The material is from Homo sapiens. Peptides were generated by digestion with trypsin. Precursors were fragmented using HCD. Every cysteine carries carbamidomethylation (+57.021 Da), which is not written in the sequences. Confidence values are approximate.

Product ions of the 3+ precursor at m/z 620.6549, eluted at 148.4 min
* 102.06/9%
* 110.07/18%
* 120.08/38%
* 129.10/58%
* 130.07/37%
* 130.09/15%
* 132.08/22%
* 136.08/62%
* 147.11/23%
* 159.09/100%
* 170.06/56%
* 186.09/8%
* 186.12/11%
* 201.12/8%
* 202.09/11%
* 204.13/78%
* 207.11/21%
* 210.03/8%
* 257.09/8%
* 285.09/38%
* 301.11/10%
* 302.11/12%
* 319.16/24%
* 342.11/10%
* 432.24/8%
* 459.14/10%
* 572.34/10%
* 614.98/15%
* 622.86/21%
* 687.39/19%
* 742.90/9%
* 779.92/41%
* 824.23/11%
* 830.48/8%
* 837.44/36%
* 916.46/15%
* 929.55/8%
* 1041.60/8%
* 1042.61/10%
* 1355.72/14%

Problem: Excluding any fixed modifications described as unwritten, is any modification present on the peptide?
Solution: No, there is none to report.

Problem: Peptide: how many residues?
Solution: Number of residues: 16.

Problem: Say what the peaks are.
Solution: 102.06 = imm E | 129.10 = y1-H2O | 130.09 = y1-NH3 | 147.11 = y1 | 159.09 = imm W | 186.09 = int GQ | 186.12 = y2-H2O | 204.13 = y2 | 301.11 = int DGQ | 302.11 = b2 | 319.16 = y3 | 432.24 = y4 | 572.34 = y10++ | 614.98 = precursor-NH3+++ | 622.86 = y11++ | 687.39 = y12++ | 742.90 = y13-NH3++ | 779.92 = y14++ | 830.48 = y7 | 837.44 = y15++ | 929.55 = y8

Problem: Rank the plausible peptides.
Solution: WDGQETTLVRELIDGK (near certain)

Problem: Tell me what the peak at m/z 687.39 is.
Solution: What appears at m/z 687.39 is y12++, namely the last 12 residues (ETTLVRELIDGK), charge 2+.